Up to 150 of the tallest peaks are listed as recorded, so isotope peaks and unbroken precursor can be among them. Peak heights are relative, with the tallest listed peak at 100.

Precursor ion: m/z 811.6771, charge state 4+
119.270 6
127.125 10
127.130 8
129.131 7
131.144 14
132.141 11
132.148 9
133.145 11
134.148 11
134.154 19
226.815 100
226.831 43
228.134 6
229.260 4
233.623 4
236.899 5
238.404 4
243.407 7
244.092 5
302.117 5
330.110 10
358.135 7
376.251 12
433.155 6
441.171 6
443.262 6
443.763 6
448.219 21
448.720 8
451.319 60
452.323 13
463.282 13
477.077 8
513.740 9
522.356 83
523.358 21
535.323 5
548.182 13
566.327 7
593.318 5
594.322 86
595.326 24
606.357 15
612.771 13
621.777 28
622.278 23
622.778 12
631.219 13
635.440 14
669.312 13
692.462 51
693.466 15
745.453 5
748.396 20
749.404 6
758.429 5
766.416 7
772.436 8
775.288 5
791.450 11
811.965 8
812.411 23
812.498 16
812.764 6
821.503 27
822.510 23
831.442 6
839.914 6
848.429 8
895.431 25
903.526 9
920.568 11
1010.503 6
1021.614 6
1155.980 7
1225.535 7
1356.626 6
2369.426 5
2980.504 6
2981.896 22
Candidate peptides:
1. [TMTpro]-ASMPGM[Oxidation]MDTILNLGLNDQTVEGLAK[TMTpro] [99%]
Mods: a TMTpro tag on the N-terminus, oxidation on M6 and a TMTpro tag on K25
Calculated mass: 3242.6846 Da
Intensity explained: 55%
Cleavages seen: 12 of 24
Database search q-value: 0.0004
Measured neutral mass: 3242.679 Da
Order not fixed by the main ion series: P4-G5, M7-Q18
Fragment ions: y1 +K[TMTpro] at 451.319 | y2 +A at 522.356 | y3 +L at 635.440 | y4 +G at 692.462 | y5 +E at 821.503 | y6 +V at 920.568 | y7 +T at 1021.614 | b1 +[TMTpro]-A at 376.251 | b2 +S at 463.282 | b3 +M at 594.322 | b5 +PG at 748.396 | b6 +M[Oxidation] at 895.431 | y12-NH3^2+ at 766.416 | a3 at 566.327 | int(LN) at 228.134 | int(DQ) at 244.092 | int(PGM[Oxidation]) at 302.117 | int(NDQ) at 358.135 | int(MPGM[Oxidation]) at 433.155 | int(PGM[Oxidation]MD) at 548.182 | reporter ion at 127.125 | reporter ion at 127.130 | reporter ion at 129.131 | reporter ion at 131.144 | reporter ion at 132.141 | reporter ion at 132.148 | reporter ion at 133.145 | reporter ion at 134.148 | reporter ion at 134.154 | y1 isotope at 452.323 | y2 isotope at 523.358 | b3 isotope at 595.326 | y4 isotope at 693.466 | b5 isotope at 749.404 | y5 isotope at 822.510

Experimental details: Species: Bdellovibrio bacteriovorus HD100. Conditions of this sample: strain: HD100 and K-12 MG1655; material: cell pellet; genotype: wild type; medium: Ca/HEPES buffer. Digestion protease: trypsin. The peptides were measured on Orbitrap Fusion Lumos.